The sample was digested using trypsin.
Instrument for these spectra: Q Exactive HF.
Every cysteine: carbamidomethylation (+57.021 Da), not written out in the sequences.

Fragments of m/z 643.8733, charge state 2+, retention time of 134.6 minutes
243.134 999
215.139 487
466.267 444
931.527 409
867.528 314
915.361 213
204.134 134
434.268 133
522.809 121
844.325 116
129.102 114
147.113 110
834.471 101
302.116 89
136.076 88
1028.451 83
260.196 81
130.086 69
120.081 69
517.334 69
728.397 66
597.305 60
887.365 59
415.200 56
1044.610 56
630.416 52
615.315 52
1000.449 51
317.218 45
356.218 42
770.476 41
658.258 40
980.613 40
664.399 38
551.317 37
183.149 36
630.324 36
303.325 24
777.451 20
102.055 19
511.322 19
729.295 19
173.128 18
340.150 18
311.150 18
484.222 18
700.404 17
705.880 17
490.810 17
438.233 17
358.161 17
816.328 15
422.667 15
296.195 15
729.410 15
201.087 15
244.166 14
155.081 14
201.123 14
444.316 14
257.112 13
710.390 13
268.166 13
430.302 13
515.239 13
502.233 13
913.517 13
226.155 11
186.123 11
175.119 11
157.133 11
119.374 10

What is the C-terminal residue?
Lysine, i.e. K.

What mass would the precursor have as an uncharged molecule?
1285.732 Da [(m/z − 1.00728) × 2].

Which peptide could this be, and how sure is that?
- IELPGM(ox)LSLLGK (confidence 0.99)

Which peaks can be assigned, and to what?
{"102.06": "imm(E)", "129.10": "y1-H2O", "130.09": "y1-NH3", "147.11": "y1", "155.08": "internal PG", "173.13": "internal LS-CO", "186.12": "y2-H2O", "201.12": "internal LS", "204.13": "y2", "215.14": "a2", "243.13": "b2", "268.17": "internal LPG", "302.12": "internal PGM(ox)", "317.22": "y3", "356.22": "b3", "415.20": "internal LPGM(ox)", "430.30": "y4", "434.27": "y9-CH4SO²⁺", "466.27": "y9²⁺", "490.81": "y10-CH4SO²⁺", "502.23": "internal PGM(ox)LS", "517.33": "y5", "522.81": "y10²⁺", "615.32": "internal PGM(ox)LSL", "630.42": "y6", "770.48": "y8-CH4SO", "777.45": "y7", "834.47": "y8", "867.53": "y9-CH4SO", "913.52": "y9-H2O", "931.53": "y9", "980.61": "y10-CH4SO", "1044.61": "y10"}

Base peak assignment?
The peak at m/z 243.134 is b2: the first 2 residues (IE), charge 1+.

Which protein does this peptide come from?
Cytochrome D ubiquinol oxidase subunit I (NAMH_0093, B9L7C2, Nautilia profundicola), residues 297 to 308.